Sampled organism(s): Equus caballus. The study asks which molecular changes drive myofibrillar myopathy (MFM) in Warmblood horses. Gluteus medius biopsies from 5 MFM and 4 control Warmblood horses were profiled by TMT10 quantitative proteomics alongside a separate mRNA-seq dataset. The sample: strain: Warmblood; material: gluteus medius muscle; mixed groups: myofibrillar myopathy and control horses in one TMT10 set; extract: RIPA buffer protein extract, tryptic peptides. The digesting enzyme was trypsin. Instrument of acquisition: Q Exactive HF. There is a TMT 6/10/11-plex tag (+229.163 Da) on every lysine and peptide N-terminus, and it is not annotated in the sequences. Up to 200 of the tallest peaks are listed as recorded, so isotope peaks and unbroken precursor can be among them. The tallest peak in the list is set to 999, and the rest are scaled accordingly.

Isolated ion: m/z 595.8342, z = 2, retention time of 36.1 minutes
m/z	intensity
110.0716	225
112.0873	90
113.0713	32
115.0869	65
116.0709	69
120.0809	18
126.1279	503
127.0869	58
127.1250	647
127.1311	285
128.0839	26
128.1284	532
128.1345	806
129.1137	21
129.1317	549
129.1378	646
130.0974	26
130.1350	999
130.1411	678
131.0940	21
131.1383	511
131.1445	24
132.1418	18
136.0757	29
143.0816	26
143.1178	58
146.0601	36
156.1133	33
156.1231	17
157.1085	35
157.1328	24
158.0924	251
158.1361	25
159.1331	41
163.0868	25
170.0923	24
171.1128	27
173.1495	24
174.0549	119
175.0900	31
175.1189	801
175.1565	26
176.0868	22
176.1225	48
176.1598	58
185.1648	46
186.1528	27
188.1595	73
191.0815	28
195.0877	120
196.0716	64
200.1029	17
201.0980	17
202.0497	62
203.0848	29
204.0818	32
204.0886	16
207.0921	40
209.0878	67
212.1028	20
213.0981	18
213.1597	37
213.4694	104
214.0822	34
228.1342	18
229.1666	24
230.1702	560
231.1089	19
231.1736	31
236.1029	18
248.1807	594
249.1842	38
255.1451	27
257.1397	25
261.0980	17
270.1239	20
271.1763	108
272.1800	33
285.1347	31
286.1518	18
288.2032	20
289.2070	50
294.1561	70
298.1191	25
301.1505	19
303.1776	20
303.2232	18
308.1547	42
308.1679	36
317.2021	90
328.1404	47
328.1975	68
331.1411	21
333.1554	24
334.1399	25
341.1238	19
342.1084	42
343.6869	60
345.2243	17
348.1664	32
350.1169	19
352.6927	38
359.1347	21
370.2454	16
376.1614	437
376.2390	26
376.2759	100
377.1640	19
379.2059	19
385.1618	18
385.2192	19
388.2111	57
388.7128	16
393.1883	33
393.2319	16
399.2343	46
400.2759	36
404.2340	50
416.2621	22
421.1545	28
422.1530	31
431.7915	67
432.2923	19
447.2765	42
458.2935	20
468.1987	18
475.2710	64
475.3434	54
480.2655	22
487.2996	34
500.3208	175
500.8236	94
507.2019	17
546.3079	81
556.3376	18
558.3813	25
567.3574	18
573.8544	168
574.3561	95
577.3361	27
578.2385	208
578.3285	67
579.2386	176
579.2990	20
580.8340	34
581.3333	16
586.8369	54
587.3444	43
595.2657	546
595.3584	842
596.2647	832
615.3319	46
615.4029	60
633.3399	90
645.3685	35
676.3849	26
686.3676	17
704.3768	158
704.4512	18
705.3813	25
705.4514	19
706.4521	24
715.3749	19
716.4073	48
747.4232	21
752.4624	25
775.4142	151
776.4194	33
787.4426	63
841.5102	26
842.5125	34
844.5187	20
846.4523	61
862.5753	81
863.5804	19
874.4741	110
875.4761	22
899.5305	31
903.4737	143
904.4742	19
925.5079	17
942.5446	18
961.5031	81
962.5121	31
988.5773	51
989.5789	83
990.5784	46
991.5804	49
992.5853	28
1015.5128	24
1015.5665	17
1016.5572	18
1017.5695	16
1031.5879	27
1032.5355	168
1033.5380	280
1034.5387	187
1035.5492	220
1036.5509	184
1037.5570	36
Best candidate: SSAASAAAGLR
Chance of being right: 99%
Elemental formula: C46[13C]4H88N15[15N]O17
Precursor error: -6.7 ppm
Explained intensity: 51%
Bonds covered: 10 of 10
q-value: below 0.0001
Order taken from the database: none
Assignments:
112.0873 → imm R-NH3
126.1279 → reporter
127.1250 → reporter
127.1311 → reporter
128.1284 → reporter
128.1345 → reporter
129.1137 → imm R
129.1317 → reporter
129.1378 → reporter
130.1350 → reporter
130.1411 → reporter
131.1383 → reporter
131.1445 → reporter
132.1418 → reporter isotope
157.1085 → y1-H2O
158.0924 → y1-NH3
175.1189 → y1
176.1225 → y1 isotope
200.1029 → int(AAG)
230.1702 → whole tag
231.1736 → whole tag isotope
271.1763 → y2-NH3
272.1800 → y2-NH3 isotope
288.2032 → y2
289.2070 → a1
301.1505 → int(AASA)
317.2021 → b1
328.1975 → y3-NH3
345.2243 → y3
376.2390 → a2
385.2192 → y9-H2O++
399.2343 → y4-NH3
404.2340 → b2
416.2621 → y4
447.2765 → a3
475.2710 → b3
487.2996 → y5
546.3079 → b4
586.8369 → precursor-H2O++
587.3444 → precursor-H2O++ isotope
615.3319 → b5-H2O
633.3399 → b5
645.3685 → y7
676.3849 → a6
686.3676 → b6-H2O
704.3768 → b6
705.3813 → b6 isotope
716.4073 → y8
747.4232 → a7
775.4142 → b7
776.4194 → b7 isotope
787.4426 → y9
846.4523 → b8
874.4741 → y10
875.4761 → a9
903.4737 → b9
904.4742 → b9 isotope
1016.5572 → b10
1017.5695 → b10 isotope